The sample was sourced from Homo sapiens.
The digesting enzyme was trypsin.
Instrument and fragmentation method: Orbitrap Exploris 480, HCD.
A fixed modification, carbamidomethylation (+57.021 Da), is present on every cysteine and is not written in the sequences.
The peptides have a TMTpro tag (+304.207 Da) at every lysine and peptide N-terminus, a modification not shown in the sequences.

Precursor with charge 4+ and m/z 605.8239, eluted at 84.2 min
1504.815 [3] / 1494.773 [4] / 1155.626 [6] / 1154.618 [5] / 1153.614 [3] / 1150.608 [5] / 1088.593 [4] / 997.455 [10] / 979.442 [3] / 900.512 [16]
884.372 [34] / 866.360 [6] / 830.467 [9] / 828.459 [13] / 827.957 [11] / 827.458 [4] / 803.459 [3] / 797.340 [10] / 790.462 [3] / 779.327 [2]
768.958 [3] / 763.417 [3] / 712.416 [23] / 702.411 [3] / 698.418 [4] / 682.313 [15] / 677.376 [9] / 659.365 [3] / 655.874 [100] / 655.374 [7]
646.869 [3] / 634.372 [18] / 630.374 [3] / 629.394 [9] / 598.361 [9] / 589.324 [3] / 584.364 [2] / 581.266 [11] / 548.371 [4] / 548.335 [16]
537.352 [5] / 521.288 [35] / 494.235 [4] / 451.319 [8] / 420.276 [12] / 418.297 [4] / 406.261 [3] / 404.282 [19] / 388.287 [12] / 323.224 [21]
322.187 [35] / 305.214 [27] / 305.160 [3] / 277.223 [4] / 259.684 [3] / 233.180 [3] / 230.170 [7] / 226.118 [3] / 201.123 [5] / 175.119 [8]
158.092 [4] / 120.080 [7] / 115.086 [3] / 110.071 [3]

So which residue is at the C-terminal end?
Arginine, R.

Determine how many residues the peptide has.
The peptide has 16 residues.

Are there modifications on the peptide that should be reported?
No reportable modification.

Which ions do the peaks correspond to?
y1 +R (175.119), y2 +F (322.187), y4 +GD (494.235), y5 +S (581.266), y6 +T (682.313), y7 +D (797.340), y8 +S (884.372), y9 +I (997.455), b1 +T (406.261), b2 +D (521.288), b3 +L (634.372), b4 +E (763.417), b5 2+ +K (598.361), b6 2+ +D (655.874), b7 2+ +I (712.416), b8 2+ +I (768.958), y1-NH3 (158.092), y2-NH3 (305.160), y7-H2O (779.327), y8-H2O (866.360), y9-H2O (979.442), b6-H2O 2+ (646.869), int. IS (201.123), int. KD (548.335), int. EKD-H2O (659.365), int. EKD (677.376), int. DLEK (790.462), F immonium (120.080), tag ion (305.214)

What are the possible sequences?
1. TDLEKDIISDTSGDFR (confidence 0.99)

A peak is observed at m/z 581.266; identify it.
m/z 581.266, ion y5, the last 5 residues (SGDFR), charge 1+.